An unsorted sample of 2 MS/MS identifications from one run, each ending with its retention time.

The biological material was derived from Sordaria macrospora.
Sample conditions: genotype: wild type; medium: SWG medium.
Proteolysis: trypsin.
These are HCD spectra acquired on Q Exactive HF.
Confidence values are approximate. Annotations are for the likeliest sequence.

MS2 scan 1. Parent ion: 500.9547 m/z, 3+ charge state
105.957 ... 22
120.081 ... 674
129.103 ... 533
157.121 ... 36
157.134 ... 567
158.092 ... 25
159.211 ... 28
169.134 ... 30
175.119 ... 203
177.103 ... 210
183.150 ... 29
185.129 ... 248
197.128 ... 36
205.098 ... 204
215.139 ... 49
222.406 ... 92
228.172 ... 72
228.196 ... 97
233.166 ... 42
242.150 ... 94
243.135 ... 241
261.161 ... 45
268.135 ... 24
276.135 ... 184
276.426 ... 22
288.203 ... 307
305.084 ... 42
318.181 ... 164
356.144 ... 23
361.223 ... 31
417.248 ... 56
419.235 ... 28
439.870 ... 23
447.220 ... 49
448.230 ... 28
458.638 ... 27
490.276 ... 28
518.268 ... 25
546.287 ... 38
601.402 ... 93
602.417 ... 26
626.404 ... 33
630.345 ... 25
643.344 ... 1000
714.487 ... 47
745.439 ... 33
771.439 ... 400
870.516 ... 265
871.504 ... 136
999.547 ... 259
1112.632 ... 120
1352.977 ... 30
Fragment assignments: 175.12 y1 +R; 288.20 y2 +L; 417.25 y3 +E; 546.29 y4 +E; 643.34 y5 +P; 771.44 y6 +K; 870.52 y7 +V; 999.55 y8 +E; 1112.63 y9 +L; 630.35 y10^2 +F; 185.13 b2 +LA; 242.15 b3 +G; 158.09 y1-17; 157.13 a2; 177.10 int GF-28; 205.10 int GF; 215.14 int LE-28; 228.17 int VK; 233.17 int FL-28; 243.14 int LE; 261.16 int FL; 276.14 int AGF; 318.18 int GFL; 356.14 int PEE; 120.08 imm(F)
Rank 1: LAGFLEVKPEELR
Certainty: 99%
Retention time: 44.5 min

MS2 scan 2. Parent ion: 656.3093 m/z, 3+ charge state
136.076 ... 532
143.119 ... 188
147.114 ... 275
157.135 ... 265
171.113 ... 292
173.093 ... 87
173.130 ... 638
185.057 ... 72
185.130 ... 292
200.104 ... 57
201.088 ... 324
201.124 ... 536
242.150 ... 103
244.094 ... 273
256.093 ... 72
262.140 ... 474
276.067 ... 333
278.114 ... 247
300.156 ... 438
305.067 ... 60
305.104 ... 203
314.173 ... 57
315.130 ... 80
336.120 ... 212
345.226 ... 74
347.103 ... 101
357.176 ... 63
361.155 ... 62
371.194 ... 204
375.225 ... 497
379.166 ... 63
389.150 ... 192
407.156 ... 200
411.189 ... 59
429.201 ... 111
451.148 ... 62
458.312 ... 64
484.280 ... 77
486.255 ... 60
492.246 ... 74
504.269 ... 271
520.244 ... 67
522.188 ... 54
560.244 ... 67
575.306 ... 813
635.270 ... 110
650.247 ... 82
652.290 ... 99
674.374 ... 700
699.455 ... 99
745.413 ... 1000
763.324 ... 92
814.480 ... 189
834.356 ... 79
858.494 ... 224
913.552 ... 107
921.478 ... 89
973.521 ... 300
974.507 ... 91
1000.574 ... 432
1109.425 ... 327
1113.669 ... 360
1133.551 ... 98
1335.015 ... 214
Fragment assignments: 147.11 y1 +K; 262.14 y2 +D; 375.23 y3 +L; 504.27 y4 +E; 575.31 y5 +A; 674.37 y6 +V; 745.41 y7 +A; 858.49 y8 +I; 973.52 y9 +D; 1133.55 y10 +C[Carbamidomethyl]; 185.13 b2 +IA; 300.16 b3 +D; 357.18 b4 +G; 520.24 b5 +Y; 635.27 b6 +D; 763.32 b7 +Q; 834.36 b8 +A; 1109.43 b10 +C[Carbamidomethyl]D; 486.26 y4-18; 157.14 a2; 492.25 a5; 143.12 int AV-28; 171.11 int AV; 173.09 int AE-28; 200.10 int QA; 201.09 int AE; 242.15 int AVA; 244.09 int DQ; 276.07 int C[Carbamidomethyl]D; 314.17 int AEL; 315.13 int DQA; 336.12 int DGY; 347.10 int AC[Carbamidomethyl]D; 371.19 int AVAE; 389.15 int C[Carbamidomethyl]DI; 407.16 int YDQ; 429.20 int AELD; 451.15 int DGYD; 136.08 imm(Y)
Rank 1: IADGYDQAC[Carbamidomethyl]DIAVAELDK
Certainty: 99%
Retention time: 53.9 min